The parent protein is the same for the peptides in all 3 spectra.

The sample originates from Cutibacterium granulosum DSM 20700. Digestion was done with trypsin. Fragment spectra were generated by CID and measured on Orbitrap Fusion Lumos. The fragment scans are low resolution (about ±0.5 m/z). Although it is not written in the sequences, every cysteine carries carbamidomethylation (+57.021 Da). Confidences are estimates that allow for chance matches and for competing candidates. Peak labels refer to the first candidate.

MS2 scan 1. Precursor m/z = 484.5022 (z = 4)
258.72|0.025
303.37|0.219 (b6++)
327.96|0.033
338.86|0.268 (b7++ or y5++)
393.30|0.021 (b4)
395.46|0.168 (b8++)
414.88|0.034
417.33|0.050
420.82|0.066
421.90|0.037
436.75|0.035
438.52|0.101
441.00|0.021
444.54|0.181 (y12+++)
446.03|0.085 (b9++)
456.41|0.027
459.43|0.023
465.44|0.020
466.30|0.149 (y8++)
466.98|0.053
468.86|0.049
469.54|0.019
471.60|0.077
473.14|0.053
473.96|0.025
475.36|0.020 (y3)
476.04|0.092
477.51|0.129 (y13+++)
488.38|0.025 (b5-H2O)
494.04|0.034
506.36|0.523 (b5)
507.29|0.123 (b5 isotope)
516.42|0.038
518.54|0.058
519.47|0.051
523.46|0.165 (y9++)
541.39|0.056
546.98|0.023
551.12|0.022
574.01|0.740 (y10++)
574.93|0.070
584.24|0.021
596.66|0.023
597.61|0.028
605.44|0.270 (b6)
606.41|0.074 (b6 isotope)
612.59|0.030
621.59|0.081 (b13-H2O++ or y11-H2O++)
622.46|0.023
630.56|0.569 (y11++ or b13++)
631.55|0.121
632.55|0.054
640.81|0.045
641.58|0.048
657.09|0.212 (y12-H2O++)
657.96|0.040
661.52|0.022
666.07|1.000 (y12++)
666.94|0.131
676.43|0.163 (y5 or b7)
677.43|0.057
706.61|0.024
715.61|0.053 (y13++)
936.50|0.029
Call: HAPSLVALTNPSANSYHR
ID confidence: 0.99

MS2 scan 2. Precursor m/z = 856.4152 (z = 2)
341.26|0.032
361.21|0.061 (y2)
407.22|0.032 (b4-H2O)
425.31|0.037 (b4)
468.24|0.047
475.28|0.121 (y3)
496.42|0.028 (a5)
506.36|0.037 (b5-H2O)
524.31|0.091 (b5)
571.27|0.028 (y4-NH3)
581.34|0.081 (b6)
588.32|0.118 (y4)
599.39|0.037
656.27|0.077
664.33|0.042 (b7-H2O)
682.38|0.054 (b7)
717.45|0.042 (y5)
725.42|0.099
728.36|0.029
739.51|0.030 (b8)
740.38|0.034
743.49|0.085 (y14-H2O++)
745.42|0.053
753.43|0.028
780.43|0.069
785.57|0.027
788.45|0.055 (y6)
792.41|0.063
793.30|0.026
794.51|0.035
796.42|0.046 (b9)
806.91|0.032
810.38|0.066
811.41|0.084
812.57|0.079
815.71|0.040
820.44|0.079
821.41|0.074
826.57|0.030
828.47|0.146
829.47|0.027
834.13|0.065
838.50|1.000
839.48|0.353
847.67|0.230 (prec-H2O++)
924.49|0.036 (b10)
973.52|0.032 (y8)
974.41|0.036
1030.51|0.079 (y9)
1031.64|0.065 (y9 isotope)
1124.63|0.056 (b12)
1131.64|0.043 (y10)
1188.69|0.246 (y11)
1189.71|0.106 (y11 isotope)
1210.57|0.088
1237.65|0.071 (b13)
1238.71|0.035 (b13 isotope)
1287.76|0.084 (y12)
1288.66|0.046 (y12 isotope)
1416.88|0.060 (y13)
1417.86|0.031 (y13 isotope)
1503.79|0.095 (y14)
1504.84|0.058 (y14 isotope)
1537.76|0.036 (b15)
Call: AHSEVGTGGQAEINWR
ID confidence: 0.99

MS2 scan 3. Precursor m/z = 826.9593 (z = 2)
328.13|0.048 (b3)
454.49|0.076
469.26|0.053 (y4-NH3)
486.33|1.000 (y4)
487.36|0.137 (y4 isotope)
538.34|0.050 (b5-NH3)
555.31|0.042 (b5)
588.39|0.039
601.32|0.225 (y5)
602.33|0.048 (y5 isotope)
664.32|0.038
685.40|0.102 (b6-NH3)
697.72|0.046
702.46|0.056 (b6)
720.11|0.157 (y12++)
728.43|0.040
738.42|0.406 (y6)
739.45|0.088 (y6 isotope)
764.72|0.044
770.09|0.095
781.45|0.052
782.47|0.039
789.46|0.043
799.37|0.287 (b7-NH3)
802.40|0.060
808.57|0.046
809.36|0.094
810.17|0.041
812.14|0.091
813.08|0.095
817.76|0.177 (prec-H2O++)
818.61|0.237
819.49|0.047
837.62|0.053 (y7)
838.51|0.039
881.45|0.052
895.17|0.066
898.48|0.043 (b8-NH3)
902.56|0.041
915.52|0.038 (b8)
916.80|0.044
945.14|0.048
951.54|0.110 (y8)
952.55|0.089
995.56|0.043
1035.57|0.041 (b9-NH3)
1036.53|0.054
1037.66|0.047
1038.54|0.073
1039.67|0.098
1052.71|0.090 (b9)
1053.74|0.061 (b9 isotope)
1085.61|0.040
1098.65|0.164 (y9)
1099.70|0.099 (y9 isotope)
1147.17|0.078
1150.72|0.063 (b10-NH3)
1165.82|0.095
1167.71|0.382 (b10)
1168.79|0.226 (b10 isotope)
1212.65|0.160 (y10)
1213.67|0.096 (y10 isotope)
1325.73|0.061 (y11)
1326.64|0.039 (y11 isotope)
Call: TLILNFNVHDPITR
ID confidence: 0.99

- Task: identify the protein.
  Glutamine synthetase (H641_07422, U1F9V5).

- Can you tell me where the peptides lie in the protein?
  TLILNFNVHDPITR (87-100), AHSEVGTGGQAEINWR (212-227), HAPSLVALTNPSANSYHR (308-325).

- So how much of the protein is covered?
  In residues: 48 of 473, or 10%.